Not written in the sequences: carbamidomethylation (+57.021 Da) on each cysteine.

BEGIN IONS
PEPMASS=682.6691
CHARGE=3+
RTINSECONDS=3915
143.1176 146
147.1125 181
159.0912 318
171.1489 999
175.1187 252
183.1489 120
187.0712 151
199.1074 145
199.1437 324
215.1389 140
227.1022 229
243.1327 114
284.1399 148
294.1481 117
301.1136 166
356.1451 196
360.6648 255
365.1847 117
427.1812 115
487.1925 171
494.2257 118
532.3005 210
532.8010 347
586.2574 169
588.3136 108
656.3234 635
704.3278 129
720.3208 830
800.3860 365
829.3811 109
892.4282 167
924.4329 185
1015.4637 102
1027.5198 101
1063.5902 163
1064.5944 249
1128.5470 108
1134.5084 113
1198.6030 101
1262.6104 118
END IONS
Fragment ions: 147.1125 [y1]; 294.1481 [y2]; 365.1847 [y3]; 494.2257 [y4]; 720.3208 [y6]; 360.6648 [y6 2+]; 1134.5084 [y9]; 1262.6104 [y10]; 924.4329 [y15 2+]; 199.1437 [b2]; 1027.5198 [b9]; 656.3234 [y6-CH4SO]; 1198.6030 [y10-CH4SO]; 892.4282 [y15-CH4SO 2+]; 171.1489 [a2]; 199.1074 [int. PE-CO]; 227.1022 [int. PE]; 301.1136 [int. GDQ]; 356.1451 [int. PEE]; 427.1812 [int. PEEA]; 487.1925 [int. GDQW]; 159.0912 [immonium W]
Top hit: VVGDQWVKDWLPEEAM(+15.99)K [confident, 99%]
PTMs: oxidation on M16; Bonds covered: 9 of 16; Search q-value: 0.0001; Taxon: Moorella thermoacetica; Order not fixed by the main ion series: G3-V7, W10-L11, P12-E13

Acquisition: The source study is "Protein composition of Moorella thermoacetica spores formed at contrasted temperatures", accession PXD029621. Taxonomy: Moorella thermoacetica ATCC 39073. Sample conditions: strain: ATCC 39073; material: spores; treatment: sporulation at 55 °C; medium: meat liver agar; extract: total spore protein extract. Proteolytic enzyme: trypsin. Instrument and fragmentation method: Exactive Plus, HCD.